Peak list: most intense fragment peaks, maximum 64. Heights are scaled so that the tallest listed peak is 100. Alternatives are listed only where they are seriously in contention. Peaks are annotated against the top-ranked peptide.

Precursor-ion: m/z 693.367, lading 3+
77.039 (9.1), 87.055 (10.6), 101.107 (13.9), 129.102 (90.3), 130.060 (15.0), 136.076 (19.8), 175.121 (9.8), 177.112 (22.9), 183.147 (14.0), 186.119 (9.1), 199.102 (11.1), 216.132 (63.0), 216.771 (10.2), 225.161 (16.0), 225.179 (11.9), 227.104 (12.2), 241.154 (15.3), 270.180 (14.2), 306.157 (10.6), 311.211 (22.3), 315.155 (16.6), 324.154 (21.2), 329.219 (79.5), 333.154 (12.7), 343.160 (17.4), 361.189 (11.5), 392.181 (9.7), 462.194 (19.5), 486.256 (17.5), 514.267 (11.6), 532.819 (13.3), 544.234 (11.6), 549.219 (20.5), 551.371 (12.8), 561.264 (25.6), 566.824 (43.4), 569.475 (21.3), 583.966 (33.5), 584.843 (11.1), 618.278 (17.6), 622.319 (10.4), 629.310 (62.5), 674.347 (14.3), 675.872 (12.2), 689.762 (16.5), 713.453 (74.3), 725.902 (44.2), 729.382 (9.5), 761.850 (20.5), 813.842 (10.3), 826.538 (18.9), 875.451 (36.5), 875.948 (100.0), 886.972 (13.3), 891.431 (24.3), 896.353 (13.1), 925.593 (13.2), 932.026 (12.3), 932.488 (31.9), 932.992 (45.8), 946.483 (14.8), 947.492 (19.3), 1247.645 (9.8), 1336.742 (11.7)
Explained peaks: y(1) +R = 175.12, y(2) +M = 306.16, y(5) +PPE = 629.31, y(5)^2+ = 315.16, y(7) +YV = 891.43, y(10) +DIK = 1247.65, y(14)^2+ = 875.45, y(14)^3+ = 583.97, b(2) +SK = 216.13, b(3) +L = 329.22, b(8) = 946.48, b(11)^2+ +IKY = 675.87, b(15)^2+ = 886.97, b(3)-H2O = 311.21, internal-PPE = 324.15, internal-YLD = 392.18, internal-PEYLD = 618.28, immonium K = 101.11, immonium Y = 136.08
Match: SKLPEYLDIKYVPPEMR 0.99
Modified residues: none
Share of listed intensity explained: 33%
Cleavages seen: 9 of 16
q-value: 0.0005
From protein: Sperm equatorial segment protein 1 (SPESP1, A0A9L0RL64)
Position in protein: 307-323
Species: Equus caballus
Residues the ladder does not order: S1-K2, P4-L7, I9-K10, P13-E15

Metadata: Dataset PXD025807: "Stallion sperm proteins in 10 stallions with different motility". Sample organism: Equus caballus. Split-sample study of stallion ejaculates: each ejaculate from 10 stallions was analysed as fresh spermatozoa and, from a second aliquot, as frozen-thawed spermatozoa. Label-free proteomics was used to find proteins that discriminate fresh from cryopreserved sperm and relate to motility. Conditions of this sample: material: spermatozoa; method: reversed-phase UHPLC, positive ESI, Q-TOF, auto MS/MS, label-free. Protease used: trypsin. Fragmentation: CID.